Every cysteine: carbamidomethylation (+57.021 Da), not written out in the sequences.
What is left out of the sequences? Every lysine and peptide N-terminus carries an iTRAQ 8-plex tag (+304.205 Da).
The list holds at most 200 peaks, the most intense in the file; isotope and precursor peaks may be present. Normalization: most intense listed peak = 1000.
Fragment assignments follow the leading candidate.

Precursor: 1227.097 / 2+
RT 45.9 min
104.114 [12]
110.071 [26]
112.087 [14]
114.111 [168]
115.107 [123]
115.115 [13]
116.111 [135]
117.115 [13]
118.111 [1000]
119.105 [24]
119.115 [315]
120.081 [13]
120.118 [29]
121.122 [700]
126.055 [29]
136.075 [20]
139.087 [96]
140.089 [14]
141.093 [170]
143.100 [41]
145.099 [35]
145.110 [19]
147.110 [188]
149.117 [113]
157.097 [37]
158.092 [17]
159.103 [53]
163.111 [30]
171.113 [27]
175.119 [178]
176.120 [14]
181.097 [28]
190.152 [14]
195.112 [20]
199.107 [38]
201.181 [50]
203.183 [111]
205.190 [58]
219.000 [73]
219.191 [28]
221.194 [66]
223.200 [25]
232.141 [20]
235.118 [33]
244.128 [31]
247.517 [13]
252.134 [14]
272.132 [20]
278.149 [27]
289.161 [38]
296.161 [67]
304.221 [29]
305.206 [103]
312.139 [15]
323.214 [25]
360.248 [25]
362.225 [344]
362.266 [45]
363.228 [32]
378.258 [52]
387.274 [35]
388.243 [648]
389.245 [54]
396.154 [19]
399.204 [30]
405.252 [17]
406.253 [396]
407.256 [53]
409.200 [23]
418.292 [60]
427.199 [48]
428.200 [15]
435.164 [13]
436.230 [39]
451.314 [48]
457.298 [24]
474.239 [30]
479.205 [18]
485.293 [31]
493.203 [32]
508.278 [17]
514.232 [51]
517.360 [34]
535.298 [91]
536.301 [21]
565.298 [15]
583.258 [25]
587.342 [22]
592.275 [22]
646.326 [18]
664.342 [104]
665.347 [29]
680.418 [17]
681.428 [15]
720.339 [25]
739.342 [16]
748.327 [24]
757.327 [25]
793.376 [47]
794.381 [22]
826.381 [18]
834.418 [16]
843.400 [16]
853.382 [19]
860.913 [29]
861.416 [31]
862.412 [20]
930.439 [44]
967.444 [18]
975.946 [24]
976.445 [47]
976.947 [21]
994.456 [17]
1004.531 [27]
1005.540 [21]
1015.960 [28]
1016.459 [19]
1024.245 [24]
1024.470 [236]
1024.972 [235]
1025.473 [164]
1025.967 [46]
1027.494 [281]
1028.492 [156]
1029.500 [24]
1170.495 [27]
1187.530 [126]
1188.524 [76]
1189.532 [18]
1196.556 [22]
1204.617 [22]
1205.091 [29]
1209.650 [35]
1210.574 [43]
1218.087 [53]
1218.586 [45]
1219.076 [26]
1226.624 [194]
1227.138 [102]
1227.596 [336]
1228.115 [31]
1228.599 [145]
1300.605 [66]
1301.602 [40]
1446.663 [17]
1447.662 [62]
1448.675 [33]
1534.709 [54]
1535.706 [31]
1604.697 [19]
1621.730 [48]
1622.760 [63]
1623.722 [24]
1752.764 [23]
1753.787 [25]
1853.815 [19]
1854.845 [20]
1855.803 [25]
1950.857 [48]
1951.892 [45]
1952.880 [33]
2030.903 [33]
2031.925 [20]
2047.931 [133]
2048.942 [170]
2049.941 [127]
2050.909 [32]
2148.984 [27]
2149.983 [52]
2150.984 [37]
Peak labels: 175.119: y1 +R; 289.161: y2 +N; 436.230: y3 +F; 535.298: y4 +V; 664.342: y5 +E; 793.376: y6 +E; 930.439: y7 +H; 1027.494: y8 +P; 1187.530: y9 +C; 1300.605: y10 +L; 1447.662: y11 +F; 1534.709: y12 +S; 1621.730: y13 +S; 1752.764: y14 +M; 1853.815: y15 +T; 1950.857: y16 +P; 975.946: y16²⁺; 2047.931: y17 +P; 1024.470: y17²⁺; 406.253: b1 +T; 158.092: y1-NH3; 272.132: y2-NH3; 646.326: y5-H2O; 1170.495: y9-NH3; 1604.697: y13-NH3; 967.444: y16-NH3²⁺; 2030.903: y17-NH3; 1015.960: y17-NH3²⁺; 485.293: b2-H2O; 378.258: a1; 1218.087: prec-H2O²⁺; 278.149: int. PPT-H2O; 296.161: int. PPT; 427.199: int. PPTM; 493.203: int. PHEE; 514.232: int. PPTMS; 739.342: int. PHEEVF; 110.071: immonium H; 112.087: immonium R-NH3; 114.111: tag reporter; 115.107: tag reporter; 115.115: tag reporter; 116.111: tag reporter; 117.115: tag reporter; 118.111: tag reporter; 119.105: tag reporter; 119.115: tag reporter; 120.118: tag reporter; 121.122: tag reporter; 176.120: y1 isotope; 407.256: b1 isotope; 428.200: int. PPTM isotope; 536.301: y4 isotope; 665.347: y5 isotope; 794.381: y6 isotope; 976.445: y16²⁺ isotope; 976.947: y16²⁺ 2nd isotope; 1016.459: y17-NH3²⁺ isotope; 1024.972: y17²⁺ isotope; 1025.473: y17²⁺ 2nd isotope; 1025.967: y17²⁺ 3rd isotope; 1028.492: y8 isotope; 1029.500: y8 2nd isotope; 1188.524: y9 isotope; 1189.532: y9 2nd isotope; 1218.586: prec-H2O²⁺ isotope; 1301.602: y10 isotope; 1448.675: y11 isotope; 1535.706: y12 isotope; 2048.942: y17 isotope; 2049.941: y17 2nd isotope
Peptide call: TPPTMSSFLCPHEEVFNR 99%
Intensity explained: 57%
Neutral mass: 2452.179 Da
Cleavage: one end was not made by the enzyme
Stretches of unproven order: none

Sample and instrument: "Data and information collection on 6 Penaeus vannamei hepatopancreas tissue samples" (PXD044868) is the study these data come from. Biological source: Penaeus vannamei. Digestion of the proteins employed trypsin. Instrument = Q Exactive HF.